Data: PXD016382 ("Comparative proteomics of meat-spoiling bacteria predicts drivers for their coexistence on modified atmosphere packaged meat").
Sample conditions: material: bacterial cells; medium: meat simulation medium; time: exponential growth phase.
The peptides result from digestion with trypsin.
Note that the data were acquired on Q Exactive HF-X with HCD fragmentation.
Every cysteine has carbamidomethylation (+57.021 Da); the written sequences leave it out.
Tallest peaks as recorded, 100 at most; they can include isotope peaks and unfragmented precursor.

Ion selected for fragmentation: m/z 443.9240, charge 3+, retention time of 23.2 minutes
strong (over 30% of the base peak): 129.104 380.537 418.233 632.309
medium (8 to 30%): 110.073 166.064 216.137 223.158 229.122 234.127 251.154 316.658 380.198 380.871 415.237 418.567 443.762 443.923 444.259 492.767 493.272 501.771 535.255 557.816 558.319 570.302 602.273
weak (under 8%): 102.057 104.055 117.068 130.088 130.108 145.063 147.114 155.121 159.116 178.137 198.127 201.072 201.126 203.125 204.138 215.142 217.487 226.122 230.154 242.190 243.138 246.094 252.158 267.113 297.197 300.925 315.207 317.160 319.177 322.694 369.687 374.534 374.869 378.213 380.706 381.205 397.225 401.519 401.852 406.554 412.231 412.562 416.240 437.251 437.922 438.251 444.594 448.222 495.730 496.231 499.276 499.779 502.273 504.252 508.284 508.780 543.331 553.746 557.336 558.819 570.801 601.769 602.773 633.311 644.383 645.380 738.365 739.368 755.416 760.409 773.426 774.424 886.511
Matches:
1. SKVEIETKPNGK | very high
Modifications: none; Formula: C57H100N16O20; Monoisotopic mass: 1328.7300 Da; Share of listed intensity explained: 34%; Bonds covered: 9 of 11; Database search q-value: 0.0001; Species: Brochothrix thermosphacta
Identified fragments: y1 = 147.114, y2 = 204.138, y4 = 415.237, y5 = 543.331, y6 = 644.383, y6++ = 322.694, y7 = 773.426, y8 = 886.511, y9++ = 508.284, y10++ = 557.816, b2 = 216.137, b3 = 315.207, b5 = 557.336, y1-H2O = 129.104, y1-NH3 = 130.088, y4-H2O = 397.225, y7-H2O = 755.416, y7-H2O++ = 378.213, y9-H2O++ = 499.276, b2-H2O = 198.127, b3-H2O = 297.197, precursor-H2O+++ = 437.922, precursor+++ = 443.923, imm. E = 102.057, y1-H2O iso1 = 130.108, y4 iso1 = 416.240, precursor+++ iso1 = 444.259, precursor+++ iso2 = 444.594, y9-H2O++ iso1 = 499.779, y10++ iso1 = 558.319, y10++ iso2 = 558.819, y7 iso1 = 774.424